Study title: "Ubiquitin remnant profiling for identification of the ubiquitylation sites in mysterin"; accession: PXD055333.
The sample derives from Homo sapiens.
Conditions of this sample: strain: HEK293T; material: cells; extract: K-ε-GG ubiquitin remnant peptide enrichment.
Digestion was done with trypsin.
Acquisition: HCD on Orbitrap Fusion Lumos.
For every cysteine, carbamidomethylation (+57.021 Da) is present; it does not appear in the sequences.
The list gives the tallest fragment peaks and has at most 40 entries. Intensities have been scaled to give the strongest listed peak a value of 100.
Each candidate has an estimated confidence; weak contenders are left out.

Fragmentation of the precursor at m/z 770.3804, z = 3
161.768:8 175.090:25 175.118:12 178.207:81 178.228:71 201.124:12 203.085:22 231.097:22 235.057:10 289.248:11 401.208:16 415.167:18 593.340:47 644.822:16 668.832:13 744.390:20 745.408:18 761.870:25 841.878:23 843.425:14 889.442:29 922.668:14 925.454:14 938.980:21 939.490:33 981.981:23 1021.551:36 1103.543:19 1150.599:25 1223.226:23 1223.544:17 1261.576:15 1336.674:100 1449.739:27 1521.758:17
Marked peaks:
y1 +R 175.118
y5 593.340
y7 +WK[GG] 1021.551
y8 +E 1150.599
y10 +GE 1336.674
y10^2 668.832
y11 +L 1449.739
y15^2 889.442
y16^2 +V 938.980
b2 +MA 203.085
b4-H2O 415.167
a2 175.090
internal-TE 231.097
y16^2+i 939.490
Best match: MATEVAADALGEEWK[GG]GYVVR [probable]
PTMs: a diglycine remnant of ubiquitin on K15 | Bonds covered: 9 of 19 | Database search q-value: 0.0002 | Protein match: Small ribosomal subunit protein eS6 (RPS6, P62753) | Location: 32-51 | Organism: Homo sapiens | Residues the ladder does not order: M1-A2, T3-E4, A6-A9, G11-E12, W14-K15, G16-V19